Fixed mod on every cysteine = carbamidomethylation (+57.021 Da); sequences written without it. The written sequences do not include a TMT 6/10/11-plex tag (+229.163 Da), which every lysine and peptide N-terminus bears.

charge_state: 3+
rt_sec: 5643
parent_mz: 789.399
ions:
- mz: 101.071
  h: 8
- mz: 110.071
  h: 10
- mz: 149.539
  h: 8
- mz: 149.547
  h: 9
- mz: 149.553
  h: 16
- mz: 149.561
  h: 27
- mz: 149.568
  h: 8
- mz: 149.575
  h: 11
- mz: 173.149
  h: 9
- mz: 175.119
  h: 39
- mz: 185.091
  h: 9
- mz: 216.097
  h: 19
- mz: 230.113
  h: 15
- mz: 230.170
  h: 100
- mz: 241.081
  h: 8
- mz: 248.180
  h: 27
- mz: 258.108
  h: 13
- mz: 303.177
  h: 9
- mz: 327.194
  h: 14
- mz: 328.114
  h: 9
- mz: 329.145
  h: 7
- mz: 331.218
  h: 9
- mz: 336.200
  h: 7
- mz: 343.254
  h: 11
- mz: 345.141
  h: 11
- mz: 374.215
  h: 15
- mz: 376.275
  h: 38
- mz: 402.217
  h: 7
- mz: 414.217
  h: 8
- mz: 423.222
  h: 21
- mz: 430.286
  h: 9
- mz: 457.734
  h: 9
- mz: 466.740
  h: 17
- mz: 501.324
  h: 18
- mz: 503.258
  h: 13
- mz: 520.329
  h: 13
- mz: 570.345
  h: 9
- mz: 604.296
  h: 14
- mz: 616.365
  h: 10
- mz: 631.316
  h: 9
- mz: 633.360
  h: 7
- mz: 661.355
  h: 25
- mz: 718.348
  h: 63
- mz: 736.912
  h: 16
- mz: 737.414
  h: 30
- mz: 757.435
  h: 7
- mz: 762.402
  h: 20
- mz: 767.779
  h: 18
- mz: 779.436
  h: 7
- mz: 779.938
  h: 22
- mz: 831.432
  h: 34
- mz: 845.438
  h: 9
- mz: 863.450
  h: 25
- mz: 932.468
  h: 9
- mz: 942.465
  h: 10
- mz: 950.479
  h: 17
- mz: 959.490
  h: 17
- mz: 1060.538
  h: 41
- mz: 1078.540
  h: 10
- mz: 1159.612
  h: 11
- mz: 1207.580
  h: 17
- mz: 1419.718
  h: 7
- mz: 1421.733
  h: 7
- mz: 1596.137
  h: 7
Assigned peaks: 175.119 is y1; 303.177 is y2; 374.215 is y3; 503.258 is y4; 631.316 is y5; 718.348 is y6; 831.432 is y7; 959.490 is y8; 1060.538 is y9; 1159.612 is y10; 343.254 is b1; 430.286 is b2; 501.324 is b3; 661.355 is b4; 762.402 is b5; 863.450 is b6; 950.479 is b7; 1078.540 is b8; 1207.580 is b9; 942.465 is y8-NH3; 845.438 is b6-H2O; 932.468 is b7-H2O; 633.360 is a4; 216.097 is internal-SQ; 230.113 is internal-TQ; 258.108 is internal-QE; 329.145 is internal-QEA; 345.141 is internal-SQE; 101.071 is imm(Q); 230.170 is intact tag
Rank 1: LSACTTSQEVTQISQEAQR
Match confidence: confident
Intensity explained: 58% | Cleavages seen: 18 of 18 | Observed mass: 2365.175 Da | Specificity: one end was not made by the enzyme | Order taken from the database: none

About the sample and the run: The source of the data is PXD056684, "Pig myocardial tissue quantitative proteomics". Derived from Sus scrofa domesticus. Experimental condition: strain: Large White; material: myocardial tissue. Cleaved with trypsin. Measured on Orbitrap Fusion (HCD).